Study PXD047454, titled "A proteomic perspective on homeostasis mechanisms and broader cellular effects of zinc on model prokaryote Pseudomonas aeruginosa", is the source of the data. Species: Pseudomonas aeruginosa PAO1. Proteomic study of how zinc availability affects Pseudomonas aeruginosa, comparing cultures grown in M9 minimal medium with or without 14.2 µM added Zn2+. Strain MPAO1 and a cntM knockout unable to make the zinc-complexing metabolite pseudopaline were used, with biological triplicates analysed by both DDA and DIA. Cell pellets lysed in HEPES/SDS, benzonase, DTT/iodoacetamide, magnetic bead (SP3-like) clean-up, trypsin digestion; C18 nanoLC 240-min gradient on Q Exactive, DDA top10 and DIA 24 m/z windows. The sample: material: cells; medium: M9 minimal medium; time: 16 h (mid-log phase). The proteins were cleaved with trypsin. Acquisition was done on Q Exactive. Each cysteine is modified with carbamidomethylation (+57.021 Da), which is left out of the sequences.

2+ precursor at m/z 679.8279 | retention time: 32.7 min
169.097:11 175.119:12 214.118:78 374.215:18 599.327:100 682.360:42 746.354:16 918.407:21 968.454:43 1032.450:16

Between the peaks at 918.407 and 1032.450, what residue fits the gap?
Gap: 114.043 | Match: asparagine (N) | Residue mass: 114.043

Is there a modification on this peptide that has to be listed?
Yes, the peptide carries oxidation on M8.

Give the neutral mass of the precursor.
The m/z less the proton mass (1.00728), all multiplied by 2, is 1357.641 Da.

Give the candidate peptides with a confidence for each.
  AAALNGDM(ox)PQAQR - almost certain, 99%

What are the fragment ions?
y1+ = 175.12, y3+ = 374.22, y5+ = 599.33, y6+ = 746.35, y8+ = 918.41, y9+ = 1032.45, b3+ = 214.12, y6-CH4SO+ = 682.36, y9-CH4SO+ = 968.45

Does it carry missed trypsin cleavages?
No, none.